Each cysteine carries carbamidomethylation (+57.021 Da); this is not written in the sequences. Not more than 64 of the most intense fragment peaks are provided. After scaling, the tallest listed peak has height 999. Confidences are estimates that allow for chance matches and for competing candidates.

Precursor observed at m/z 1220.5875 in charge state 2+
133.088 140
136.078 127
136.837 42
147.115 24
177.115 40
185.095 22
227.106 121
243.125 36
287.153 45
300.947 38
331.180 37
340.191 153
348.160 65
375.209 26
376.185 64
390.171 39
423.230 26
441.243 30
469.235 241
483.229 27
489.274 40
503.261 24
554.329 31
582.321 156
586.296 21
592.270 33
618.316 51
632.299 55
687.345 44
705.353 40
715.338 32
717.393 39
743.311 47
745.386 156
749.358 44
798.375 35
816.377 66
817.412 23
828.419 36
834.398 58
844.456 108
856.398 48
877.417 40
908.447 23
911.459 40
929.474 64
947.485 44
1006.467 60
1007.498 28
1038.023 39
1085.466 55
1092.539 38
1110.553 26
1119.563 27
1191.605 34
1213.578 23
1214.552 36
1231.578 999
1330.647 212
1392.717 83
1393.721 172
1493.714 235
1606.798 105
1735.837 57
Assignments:
immonium Y: 136.078
y1: 147.115
b2-H2O: 185.095
internal PE: 227.106
internal PEL: 340.191
b3-H2O: 348.160
y3: 376.185
internal YPE: 390.171
internal PELE: 469.235
internal PQEQ: 483.229
y4: 489.274
internal PELEI: 582.321
b5: 592.270
y5: 618.316
b6-H2O: 687.345
b6: 705.353
internal PQEQME: 743.311
internal PELEIY: 745.386
y6: 749.358
b7: 834.398
y7: 877.417
b8-H2O: 929.474
b8: 947.485
y8: 1006.467
y17++: 1038.023
b9-H2O: 1092.539
b9: 1110.553
b10-H2O: 1191.605
y10-H2O: 1213.578
y10-NH3: 1214.552
y10: 1231.578
y11: 1330.647
y12: 1493.714
y13: 1606.798
y14: 1735.837
Best candidate: TTYPELEIYVPQEQMEINDK
Estimated confidence: strong
Molecular formula: C108H166N24O38S
Theoretical neutral mass: 2439.1516 Da
Explained intensity: 72%
Bonds covered: 14 of 19
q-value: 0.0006
Protein: Nucleoside 2-deoxyribosyltransferase (CKN69_07070, A0A7Z8G4I3)
Protein positions: 29-48
Precursor neutral mass: 2439.160 Da

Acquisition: Experimental condition: material: bacterial cells; medium: meat simulation medium; time: exponential growth phase. The enzyme used for digestion was trypsin. Fragmentation by HCD; spectra measured on Q Exactive HF-X.